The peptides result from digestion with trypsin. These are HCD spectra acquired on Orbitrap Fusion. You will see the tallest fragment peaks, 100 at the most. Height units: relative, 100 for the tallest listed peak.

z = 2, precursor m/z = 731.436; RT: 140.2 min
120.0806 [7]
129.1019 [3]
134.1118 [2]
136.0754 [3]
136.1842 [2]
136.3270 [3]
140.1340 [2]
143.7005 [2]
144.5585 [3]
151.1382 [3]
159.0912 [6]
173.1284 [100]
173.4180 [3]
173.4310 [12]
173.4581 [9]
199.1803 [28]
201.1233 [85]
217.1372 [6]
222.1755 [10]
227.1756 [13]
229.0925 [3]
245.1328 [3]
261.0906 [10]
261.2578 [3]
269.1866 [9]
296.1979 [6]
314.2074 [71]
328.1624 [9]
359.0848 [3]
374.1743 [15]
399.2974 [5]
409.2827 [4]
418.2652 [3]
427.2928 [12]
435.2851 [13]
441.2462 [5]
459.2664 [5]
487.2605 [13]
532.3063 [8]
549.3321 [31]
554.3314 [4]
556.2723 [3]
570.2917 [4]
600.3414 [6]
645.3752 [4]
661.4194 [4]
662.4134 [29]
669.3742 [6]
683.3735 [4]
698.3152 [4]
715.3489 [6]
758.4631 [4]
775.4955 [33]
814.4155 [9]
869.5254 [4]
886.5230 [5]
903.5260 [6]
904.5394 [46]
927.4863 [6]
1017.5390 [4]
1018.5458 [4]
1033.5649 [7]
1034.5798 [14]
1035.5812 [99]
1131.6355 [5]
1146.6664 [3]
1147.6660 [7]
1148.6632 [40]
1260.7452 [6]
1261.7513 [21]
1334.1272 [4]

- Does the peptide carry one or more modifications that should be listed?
  Yes, a SILAC label on K13.

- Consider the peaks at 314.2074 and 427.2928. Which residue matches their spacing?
  Gap 113.0854: leucine or isoleucine (L/I), residue mass 113.0841.

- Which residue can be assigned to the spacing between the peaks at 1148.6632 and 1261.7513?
  The spacing of 113.0881 matches leucine or isoleucine (L/I), whose residue mass is 113.0841.

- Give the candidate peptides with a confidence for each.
  TVLIMELINNVAK(+4.03)
Confidence: 0.99
Other candidates: none found

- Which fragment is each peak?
  - y1-NH3, 134.1118
- y1, 151.1382
- a2, 173.1284
- int(LI-CO), 199.1803
- b2, 201.1233
- int(IM-CO), 217.1372
- y2, 222.1755
- int(LI), 227.1756
- int(NN), 229.0925
- int(IM), 245.1328
- int(ME), 261.0906
- b3-H2O, 296.1979
- b3, 314.2074
- int(NNV), 328.1624
- int(IME), 374.1743
- a4, 399.2974
- b4-H2O, 409.2827
- y4-NH3, 418.2652
- b4, 427.2928
- y4, 435.2851
- int(INNV), 441.2462
- int(LIME), 487.2605
- y5-NH3, 532.3063
- y5, 549.3321
- y6, 662.4134
- y7-NH3, 758.4631
- y7, 775.4955
- y8-H2O, 886.5230
- y8, 904.5394
- y9-NH3, 1018.5458
- y9, 1035.5812
- y10-NH3, 1131.6355
- y10, 1148.6632
- y11, 1261.7513

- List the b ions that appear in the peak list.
  b2, b3 and b4.